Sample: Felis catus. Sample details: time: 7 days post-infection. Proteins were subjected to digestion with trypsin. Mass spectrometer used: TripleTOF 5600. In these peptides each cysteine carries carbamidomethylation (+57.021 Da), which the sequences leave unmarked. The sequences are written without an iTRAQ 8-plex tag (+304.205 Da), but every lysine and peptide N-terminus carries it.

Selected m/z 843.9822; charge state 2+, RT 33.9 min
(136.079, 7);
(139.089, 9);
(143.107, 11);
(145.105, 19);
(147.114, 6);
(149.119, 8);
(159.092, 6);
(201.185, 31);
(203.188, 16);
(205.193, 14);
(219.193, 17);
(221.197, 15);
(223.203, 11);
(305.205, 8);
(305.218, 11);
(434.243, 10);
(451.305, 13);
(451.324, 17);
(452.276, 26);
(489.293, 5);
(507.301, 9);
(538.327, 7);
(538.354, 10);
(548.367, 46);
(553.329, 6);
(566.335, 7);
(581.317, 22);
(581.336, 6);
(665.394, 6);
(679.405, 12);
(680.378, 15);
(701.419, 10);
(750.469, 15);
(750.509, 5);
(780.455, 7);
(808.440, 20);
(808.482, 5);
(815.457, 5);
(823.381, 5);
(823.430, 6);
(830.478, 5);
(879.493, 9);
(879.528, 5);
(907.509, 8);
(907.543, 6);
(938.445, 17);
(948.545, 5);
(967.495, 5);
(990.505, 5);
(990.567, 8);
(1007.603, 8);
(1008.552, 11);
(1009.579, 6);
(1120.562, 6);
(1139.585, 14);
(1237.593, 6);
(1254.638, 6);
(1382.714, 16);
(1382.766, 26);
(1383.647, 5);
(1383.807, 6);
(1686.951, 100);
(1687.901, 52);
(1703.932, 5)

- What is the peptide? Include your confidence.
  FEVQVTMPK
Match confidence: 0.99

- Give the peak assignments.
  451.305 -> y1, 548.367 -> y2, 679.405 -> y3, 780.455 -> y4, 879.528 -> y5, 452.276 -> b1, 581.317 -> b2, 680.378 -> b3, 808.440 -> b4, 907.509 -> b5, 1008.552 -> b6, 1139.585 -> b7, 990.567 -> b6-H2O, 553.329 -> a2, 1686.951 -> precursor

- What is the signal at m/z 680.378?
  At m/z 680.378 the ion is b3, which denotes the first 3 residues (FEV), charge 1+.

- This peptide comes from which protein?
  Alpha-2-macroglobulin (A2M, A0ABI7YCN6), residues 218 to 226.